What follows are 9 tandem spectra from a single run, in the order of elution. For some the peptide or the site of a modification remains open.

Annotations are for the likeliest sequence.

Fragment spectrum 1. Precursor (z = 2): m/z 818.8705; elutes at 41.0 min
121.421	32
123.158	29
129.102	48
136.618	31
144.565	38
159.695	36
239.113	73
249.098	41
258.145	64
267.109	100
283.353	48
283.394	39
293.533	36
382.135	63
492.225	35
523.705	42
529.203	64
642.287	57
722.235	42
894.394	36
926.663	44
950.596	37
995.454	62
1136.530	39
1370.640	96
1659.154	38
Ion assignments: y4 (492.225); y8 (894.394); y9 (995.454); y12 (1370.640); b2 (267.109); b3 (382.135); b4 (529.203); b5 (642.287); y1-H2O (129.102); y2-H2O (258.145); b2-H2O (249.098); a2 (239.113)
Proposed sequence: HEDFLTTTEASEEK
How sure: 90%
Modified residues: none; Precursor error: +0.0 ppm; Share of listed intensity explained: 58%; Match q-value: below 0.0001; Protein match: Spectrin beta chain (sptbn2, A0A8C4DBY1)

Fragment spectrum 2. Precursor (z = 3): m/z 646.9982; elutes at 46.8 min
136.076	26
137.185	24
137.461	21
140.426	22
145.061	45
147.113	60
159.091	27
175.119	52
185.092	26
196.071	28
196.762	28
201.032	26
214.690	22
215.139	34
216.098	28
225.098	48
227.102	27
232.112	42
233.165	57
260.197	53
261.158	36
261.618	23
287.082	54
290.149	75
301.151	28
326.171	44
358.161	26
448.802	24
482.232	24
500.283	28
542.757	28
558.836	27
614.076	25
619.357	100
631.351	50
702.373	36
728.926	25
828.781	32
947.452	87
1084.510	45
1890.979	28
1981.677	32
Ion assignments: y1 (175.119); y6 (631.351); y10 (947.452); y11 (1084.510); y11^2+ (542.757); b2 (225.098); b5 (482.232)
Proposed sequence: HSASVIFLHGSGDTGQGLR
How sure: 90%
Modified residues: none; Precursor error: +1.0 ppm; Share of listed intensity explained: 21%; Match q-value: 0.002; Protein match: palmitoyl-protein hydrolase (lyplal1, A0A8C4HRC7)

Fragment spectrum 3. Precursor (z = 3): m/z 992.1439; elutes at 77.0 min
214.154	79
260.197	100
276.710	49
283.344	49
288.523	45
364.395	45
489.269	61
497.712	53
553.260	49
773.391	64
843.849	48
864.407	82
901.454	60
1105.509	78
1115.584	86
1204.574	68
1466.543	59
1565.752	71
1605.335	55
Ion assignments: y2 (260.197); y4 (489.269); y6 (773.391); y7 (901.454); y9 (1115.584); y13 (1565.752); b11-NH3 (1105.509); b11-NH3^2+ (553.260); b12-NH3 (1204.574); a2 (214.154)
Proposed sequence: QIGSTQHQGNAVGMGTYETIQHFNDIK
How sure: 60%

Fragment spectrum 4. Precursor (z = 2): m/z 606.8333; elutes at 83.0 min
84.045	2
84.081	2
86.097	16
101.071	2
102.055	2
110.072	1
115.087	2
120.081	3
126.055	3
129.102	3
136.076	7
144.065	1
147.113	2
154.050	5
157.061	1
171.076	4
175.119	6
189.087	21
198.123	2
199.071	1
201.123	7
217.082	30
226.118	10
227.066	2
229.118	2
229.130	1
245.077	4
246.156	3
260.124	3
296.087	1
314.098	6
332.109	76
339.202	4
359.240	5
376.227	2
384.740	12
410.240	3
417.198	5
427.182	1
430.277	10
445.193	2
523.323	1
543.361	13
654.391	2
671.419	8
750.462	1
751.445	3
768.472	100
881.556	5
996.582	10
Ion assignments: y1 (175.119); y2 (246.156); y3 (359.240); y4 (430.277); y5 (543.361); y6 (671.419); y7 (768.472); y7^2+ (384.740); y8 (881.556); y9 (996.582); b2 (217.082); b3 (332.109); b4 (445.193); y2-NH3 (229.130); y6-NH3 (654.391); y7-NH3 (751.445); y7-NH3^2+ (376.227); b2-H2O (199.071); b3-H2O (314.098); b4-H2O (427.182); a2 (189.087); a4 (417.198); internal PQ-CO (198.123); internal DL-CO (201.123); internal PQ (226.118); internal ED-H2O (227.066); internal DL (229.118); internal ED (245.077); internal LPQ (339.202); internal PQLA (410.240); internal PQLAL (523.323); immonium E-H2O (84.045); immonium L/I (86.097); immonium Q (101.071); immonium E (102.055)
Proposed sequence: SEDLPQLALAR
How sure: 99%
Modified residues: none; Precursor error: +0.9 ppm; Share of listed intensity explained: 90%; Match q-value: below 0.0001; Protein match: Serine protease 59, putative (prss59, A0A8C4GZ37)

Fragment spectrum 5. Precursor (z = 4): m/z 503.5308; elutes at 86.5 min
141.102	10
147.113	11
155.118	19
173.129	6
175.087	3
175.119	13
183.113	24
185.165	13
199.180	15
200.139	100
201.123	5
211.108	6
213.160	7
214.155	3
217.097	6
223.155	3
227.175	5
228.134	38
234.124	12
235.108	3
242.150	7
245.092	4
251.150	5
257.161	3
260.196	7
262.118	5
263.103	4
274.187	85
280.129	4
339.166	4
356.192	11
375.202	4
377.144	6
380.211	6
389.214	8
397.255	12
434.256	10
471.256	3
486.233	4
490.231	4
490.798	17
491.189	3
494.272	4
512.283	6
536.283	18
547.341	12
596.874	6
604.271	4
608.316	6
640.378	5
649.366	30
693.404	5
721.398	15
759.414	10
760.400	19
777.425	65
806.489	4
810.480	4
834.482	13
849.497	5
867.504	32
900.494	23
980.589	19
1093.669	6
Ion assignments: y1 (147.113); y2 (260.196); y3 (397.255); y4 (512.283); y5 (640.378); y7 (810.480); y8 (867.504); y8^2+ (434.256); y9 (980.589); y9^2+ (490.798); y10 (1093.669); y10^2+ (547.341); y11^2+ (596.874); b2 (228.134); b3 (375.202); b4 (490.231); b5 (604.271); y4-H2O (494.272); y8-H2O (849.497); b2-NH3 (211.108); a2 (200.139); internal NFD (377.144); internal NFDN (491.189)
Proposed sequence: INFDNNTVILGGLKDHIK
How sure: 99%
Modified residues: none; Precursor error: +2.1 ppm; Share of listed intensity explained: 39%; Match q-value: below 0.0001
Another precursor seems to contribute: NIQLFDVR (2+, m/z 502.78): y1 (175.119); y2 (274.187); b3 (356.192); y3 (389.214); y4 (536.283); y5 (649.366); y6 (777.425)

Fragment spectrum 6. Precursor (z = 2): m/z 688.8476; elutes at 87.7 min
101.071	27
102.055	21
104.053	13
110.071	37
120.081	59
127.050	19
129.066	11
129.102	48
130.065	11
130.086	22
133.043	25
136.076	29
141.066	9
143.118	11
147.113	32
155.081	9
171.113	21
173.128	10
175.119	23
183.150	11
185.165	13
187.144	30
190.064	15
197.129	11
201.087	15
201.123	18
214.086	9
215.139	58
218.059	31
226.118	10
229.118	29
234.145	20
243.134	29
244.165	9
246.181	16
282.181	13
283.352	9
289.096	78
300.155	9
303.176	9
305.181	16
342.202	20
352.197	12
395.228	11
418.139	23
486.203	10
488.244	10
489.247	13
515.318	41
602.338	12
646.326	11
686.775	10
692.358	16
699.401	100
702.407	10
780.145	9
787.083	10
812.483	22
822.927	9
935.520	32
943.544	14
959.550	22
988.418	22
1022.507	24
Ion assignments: y1 (147.113); y2 (234.145); y3 (305.181); y5 (515.318); y7 (699.401); y8 (812.483); y9 (959.550); b2 (218.059); b3 (289.096); b4 (418.139); y1-H2O (129.102); y1-NH3 (130.086); a1 (133.043); a2 (190.064); internal PLA (282.181); internal LPSP (395.228); immonium E (102.055); immonium F (120.081)
Proposed sequence: C[Carbamidomethyl]GAEFLPSPLASK
How sure: 99%
Modified residues: carbamidomethylation on C1; Precursor error: +0.0 ppm; Share of listed intensity explained: 44%; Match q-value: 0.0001; Protein match: Plexin b2a, tandem duplicate 1 (LOC127358667, A0A8C4EG40)

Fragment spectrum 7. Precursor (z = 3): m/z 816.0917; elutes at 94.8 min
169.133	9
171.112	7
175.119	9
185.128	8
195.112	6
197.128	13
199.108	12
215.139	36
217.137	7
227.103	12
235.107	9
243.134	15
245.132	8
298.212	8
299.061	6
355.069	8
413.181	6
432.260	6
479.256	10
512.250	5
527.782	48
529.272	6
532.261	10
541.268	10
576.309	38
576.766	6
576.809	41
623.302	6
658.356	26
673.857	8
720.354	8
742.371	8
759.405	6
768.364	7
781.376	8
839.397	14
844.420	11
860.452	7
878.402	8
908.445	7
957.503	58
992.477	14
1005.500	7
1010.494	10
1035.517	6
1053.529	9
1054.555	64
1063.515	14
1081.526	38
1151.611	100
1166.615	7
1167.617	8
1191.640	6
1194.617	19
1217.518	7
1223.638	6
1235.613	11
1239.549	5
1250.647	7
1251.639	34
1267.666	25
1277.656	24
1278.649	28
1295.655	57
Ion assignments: y3 (432.260); y5 (658.356); y6 (759.405); y7 (860.452); y8 (957.503); y8^2+ (479.256); y9 (1054.555); y9^2+ (527.782); y10 (1151.611); y10^2+ (576.309); b2 (243.134); b6 (742.371); b9 (1010.494); b10 (1081.526); b10^2+ (541.268); b11 (1194.617); b12 (1295.655); b7-H2O (781.376); b9-H2O (992.477); b10-H2O (1063.515); b10-H2O^2+ (532.261); b12-H2O (1277.656); a2 (215.139); a10 (1053.529); a11 (1166.615); a12 (1267.666); p^2+ (1223.638); internal TP-CO (171.112); internal AL (185.128); internal PP (195.112); internal TP (199.108); internal PE (227.103); internal PEW (413.181); internal PEWV (512.250); internal PPTTPE (623.302); y10^2+ 13C (576.809); a11 13C (1167.617); b12-H2O 13C (1278.649)
Proposed sequence: EILDRDGPNALTPPPTTPEWVK
How sure: 99%
Modified residues: none; Precursor error: -0.3 ppm; Share of listed intensity explained: 77%; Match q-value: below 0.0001; Protein match: Sodium/potassium-transporting ATPase subunit alpha (A0A0H4U807)

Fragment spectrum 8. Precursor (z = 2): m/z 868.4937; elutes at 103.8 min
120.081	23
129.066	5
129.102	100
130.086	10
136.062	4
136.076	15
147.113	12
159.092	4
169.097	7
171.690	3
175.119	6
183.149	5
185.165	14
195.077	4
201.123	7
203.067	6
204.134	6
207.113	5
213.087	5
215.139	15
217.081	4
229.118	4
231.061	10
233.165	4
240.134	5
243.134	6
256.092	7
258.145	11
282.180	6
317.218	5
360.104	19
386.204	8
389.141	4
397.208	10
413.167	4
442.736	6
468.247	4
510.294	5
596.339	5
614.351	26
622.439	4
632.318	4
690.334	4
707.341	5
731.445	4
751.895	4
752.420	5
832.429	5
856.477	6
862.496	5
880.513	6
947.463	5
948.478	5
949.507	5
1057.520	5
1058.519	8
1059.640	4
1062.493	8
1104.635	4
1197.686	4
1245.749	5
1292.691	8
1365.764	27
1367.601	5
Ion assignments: y1 (147.113); y5 (614.351); y7 (856.477); y12 (1365.764); b2 (243.134); b8 (880.513); y1-H2O (129.102); y1-NH3 (130.086); y2-NH3 (258.145); y3-H2O (386.204); y5-H2O (596.339); b8-H2O (862.496); b10-H2O (1104.635); a2 (215.139); internal PAL (282.180); internal PALD (397.208); internal PIEQ (468.247); internal PALDL (510.294)
Proposed sequence: EIKPALDLLEPIEQK
How sure: 90%
Modified residues: none; Precursor error: -2.2 ppm; Share of listed intensity explained: 48%; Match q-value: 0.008

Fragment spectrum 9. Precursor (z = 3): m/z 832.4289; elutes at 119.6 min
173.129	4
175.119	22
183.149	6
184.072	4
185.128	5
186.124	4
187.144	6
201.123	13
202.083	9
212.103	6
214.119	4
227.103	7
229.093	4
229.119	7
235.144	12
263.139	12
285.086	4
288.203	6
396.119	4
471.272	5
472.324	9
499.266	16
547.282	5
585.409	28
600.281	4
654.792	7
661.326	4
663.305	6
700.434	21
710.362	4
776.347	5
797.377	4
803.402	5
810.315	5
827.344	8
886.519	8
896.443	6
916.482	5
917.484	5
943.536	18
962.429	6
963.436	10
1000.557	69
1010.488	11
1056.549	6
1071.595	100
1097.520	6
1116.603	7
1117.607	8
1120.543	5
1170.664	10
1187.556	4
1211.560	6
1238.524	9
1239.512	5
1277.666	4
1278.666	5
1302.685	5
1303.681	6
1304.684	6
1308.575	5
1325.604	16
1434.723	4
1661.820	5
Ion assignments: y1 (175.119); y2 (288.203); y4 (472.324); y5 (585.409); y6 (700.434); y7 (886.519); y8 (943.536); y9 (1000.557); y10 (1071.595); y11 (1170.664); b2 (263.139); b4 (499.266); b6 (710.362); b7 (896.443); b8 (1010.488); b9 (1097.520); b10 (1211.560); b11 (1325.604); b11^2+ (663.305); b11-NH3 (1308.575); b11-NH3^2+ (654.792); a2 (235.144); a4 (471.272); internal NS-H2O (184.072); internal IA (185.128); internal NV-CO (186.124); internal DI-CO (201.123); internal NS (202.083); internal PN (212.103); internal NV (214.119); internal NN (229.093); internal DI (229.119)
Proposed sequence: VYVHPNWNSNNVAGGWDIALLR
How sure: 90%
Modified residues: none; Precursor error: +5.7 ppm; Share of listed intensity explained: 72%; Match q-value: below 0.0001; Protein match: pancreatic elastase (ELA3, E6ZF37)

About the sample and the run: The specimen is from Dicentrarchus labrax. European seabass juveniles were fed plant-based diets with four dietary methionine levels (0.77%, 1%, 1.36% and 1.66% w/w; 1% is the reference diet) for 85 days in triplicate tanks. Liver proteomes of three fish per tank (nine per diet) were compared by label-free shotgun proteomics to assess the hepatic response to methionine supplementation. The sample: material: liver; time: 85 days of feeding. Proteins were subjected to digestion with trypsin. Instrument: Q Exactive.